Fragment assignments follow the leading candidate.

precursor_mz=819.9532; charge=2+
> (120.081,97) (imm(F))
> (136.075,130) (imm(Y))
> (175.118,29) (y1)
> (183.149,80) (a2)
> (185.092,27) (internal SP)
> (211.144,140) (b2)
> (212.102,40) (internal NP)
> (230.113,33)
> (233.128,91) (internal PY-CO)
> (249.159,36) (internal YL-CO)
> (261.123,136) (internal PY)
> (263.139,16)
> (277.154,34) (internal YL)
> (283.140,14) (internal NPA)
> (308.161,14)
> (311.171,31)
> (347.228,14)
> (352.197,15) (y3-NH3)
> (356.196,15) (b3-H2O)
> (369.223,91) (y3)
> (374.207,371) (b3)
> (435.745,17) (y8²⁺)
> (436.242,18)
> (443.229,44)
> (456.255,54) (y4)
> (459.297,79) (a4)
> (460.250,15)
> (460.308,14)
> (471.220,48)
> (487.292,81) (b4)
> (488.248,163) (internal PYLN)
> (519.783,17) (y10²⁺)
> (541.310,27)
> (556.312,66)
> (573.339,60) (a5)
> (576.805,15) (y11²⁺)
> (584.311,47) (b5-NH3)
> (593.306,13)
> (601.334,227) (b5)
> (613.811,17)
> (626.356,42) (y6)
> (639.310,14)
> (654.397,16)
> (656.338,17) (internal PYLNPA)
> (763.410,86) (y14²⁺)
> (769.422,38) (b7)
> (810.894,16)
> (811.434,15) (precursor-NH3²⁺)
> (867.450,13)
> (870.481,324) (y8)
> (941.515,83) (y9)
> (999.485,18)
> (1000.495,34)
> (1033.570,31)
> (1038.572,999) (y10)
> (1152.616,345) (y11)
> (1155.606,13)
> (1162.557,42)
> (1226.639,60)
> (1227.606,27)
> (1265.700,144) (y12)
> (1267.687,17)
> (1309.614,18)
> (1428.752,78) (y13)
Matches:
1. LPYLNPAPFGLSPPR: 0.99
Modifications: none | Theoretical neutral mass: 1637.8930 Da | Precursor mass error: -0.7 ppm | Cleavages seen: 11 of 14 | Organism: Homo sapiens | Stretches of unproven order: P8-F9, G10-L11

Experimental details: The origin of the sample is Homo sapiens. Spectra were acquired by HCD fragmentation.